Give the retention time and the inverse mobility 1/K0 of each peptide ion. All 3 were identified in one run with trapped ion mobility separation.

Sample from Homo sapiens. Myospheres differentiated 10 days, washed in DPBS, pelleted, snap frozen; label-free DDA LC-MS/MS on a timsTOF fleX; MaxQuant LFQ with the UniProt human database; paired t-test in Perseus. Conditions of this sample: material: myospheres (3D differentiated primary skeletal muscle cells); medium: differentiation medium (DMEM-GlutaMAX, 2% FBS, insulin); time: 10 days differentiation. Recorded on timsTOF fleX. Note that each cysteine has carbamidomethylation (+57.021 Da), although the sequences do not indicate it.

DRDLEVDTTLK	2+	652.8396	37.7	0.913
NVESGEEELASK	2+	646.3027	25.7	0.899
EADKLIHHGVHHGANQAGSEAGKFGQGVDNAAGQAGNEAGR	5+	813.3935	34.0	1.013